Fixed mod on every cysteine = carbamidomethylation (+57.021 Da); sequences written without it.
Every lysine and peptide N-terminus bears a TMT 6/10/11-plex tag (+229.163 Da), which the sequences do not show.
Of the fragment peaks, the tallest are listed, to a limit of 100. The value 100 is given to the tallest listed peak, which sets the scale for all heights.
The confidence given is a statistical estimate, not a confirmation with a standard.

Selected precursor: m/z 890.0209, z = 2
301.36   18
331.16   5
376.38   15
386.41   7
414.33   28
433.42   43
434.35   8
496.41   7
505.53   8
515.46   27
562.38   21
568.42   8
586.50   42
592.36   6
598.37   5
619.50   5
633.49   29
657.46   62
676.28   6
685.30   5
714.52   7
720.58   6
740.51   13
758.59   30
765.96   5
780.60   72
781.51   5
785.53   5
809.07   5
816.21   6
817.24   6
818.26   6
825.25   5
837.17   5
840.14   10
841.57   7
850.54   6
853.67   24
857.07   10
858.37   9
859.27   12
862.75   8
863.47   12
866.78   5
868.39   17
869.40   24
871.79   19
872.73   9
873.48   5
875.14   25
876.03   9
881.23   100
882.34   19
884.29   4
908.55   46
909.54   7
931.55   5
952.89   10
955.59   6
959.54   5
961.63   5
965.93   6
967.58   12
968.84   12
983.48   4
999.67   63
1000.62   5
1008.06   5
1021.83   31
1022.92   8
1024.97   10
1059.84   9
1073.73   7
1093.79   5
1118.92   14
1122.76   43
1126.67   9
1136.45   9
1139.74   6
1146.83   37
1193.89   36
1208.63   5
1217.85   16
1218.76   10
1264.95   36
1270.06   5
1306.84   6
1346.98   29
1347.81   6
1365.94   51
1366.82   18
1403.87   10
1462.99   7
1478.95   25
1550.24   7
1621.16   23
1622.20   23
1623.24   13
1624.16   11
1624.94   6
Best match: AITAATLQFAEGK (99%)
Molecular formula: C75[13C]8H137N17[15N]2O23 | Precursor error: -4.0 ppm | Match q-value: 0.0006 | Source protein: Spectrin beta chain, erythrocytic (Sptb, P15508) | Species: Mus musculus | Measured neutral mass: 1778.027 Da
Fragment matches: 301.36 is b1, 376.38 is y1, 386.41 is a2, 414.33 is b2, 433.42 is y2, 434.35 is y2 M+1, 515.46 is b3, 562.38 is y3, 568.42 is b4-H2O, 586.50 is b4, 633.49 is y4, 657.46 is b5, 758.59 is b6, 780.60 is y5, 781.51 is y5 M+1, 853.67 is b7-H2O, 871.79 is b7, 872.73 is b7 M+1, 881.23 is parent-H2O++, 908.55 is y6, 909.54 is y6 M+1, 999.67 is b8, 1000.62 is b8 M+1, 1021.83 is y7, 1022.92 is y7 M+1, 1122.76 is y8, 1146.83 is b9, 1193.89 is y9, 1217.85 is b10, 1218.76 is b10 M+1, 1264.95 is y10, 1346.98 is b11, 1365.94 is y11, 1366.82 is y11 M+1, 1403.87 is b12, 1478.95 is y12

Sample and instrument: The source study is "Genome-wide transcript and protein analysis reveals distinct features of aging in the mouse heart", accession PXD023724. The sample was obtained from Mus musculus. Sample details: strain: Diversity Outbred; material: heart; mixed in run: 10 mice of ages 6, 12 and 18 months, both sexes. Digested with trypsin. Spectra were acquired by CID fragmentation; the instrument was Orbitrap Fusion. Expect fragment mass errors of up to 0.5 m/z.